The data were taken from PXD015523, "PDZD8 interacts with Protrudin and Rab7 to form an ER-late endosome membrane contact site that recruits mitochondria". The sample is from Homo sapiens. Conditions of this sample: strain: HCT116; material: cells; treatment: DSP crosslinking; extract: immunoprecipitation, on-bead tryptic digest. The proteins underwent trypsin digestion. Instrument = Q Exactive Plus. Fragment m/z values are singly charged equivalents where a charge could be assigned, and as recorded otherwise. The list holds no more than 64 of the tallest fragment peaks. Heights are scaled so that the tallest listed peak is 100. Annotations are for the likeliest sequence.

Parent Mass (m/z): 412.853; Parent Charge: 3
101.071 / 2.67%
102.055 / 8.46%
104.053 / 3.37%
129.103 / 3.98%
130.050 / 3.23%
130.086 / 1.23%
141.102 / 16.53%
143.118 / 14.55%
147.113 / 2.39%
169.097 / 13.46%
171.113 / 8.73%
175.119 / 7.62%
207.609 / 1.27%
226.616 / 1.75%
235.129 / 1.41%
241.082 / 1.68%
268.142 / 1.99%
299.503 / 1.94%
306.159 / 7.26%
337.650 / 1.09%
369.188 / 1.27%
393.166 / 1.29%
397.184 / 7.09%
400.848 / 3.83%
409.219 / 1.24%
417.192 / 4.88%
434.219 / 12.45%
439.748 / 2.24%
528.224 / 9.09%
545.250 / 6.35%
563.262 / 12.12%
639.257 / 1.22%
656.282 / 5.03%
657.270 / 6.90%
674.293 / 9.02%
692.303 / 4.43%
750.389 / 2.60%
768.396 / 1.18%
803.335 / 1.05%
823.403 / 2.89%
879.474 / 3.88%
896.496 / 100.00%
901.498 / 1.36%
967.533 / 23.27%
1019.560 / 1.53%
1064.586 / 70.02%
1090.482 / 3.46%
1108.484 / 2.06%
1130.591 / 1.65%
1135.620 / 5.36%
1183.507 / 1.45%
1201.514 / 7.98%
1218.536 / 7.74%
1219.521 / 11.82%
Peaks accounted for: 175.12 [y1 +R], 306.16 [y2 +M], 434.22 [y3 +Q], 563.26 [y4 +E], 692.30 [y5 +E], 1108.48 [y8 +REM], 207.61 [b3²⁺ +QRE], 545.25 [b4 +M], 674.29 [b5 +E], 337.65 [b5²⁺], 803.34 [b6 +E], 417.19 [y3-NH3], 1090.48 [y8-H2O], 268.14 [b2-NH3], 397.18 [b3-NH3], 528.22 [b4-NH3], 656.28 [b5-H2O], 657.27 [b5-NH3], 393.17 [b6-H2O²⁺], 101.07 [a1], 102.06 [E immonium], 104.05 [M immonium]
Best match: QREMEEQMR (near certain, 99%)
Chemical formula: C47H81N17O18S2 | Monoisotopic mass: 1235.5387 Da | Backbone bonds with an ion: 7 of 8 | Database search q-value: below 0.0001 | Protein's organism: Homo sapiens | Measured neutral mass: 1235.537 Da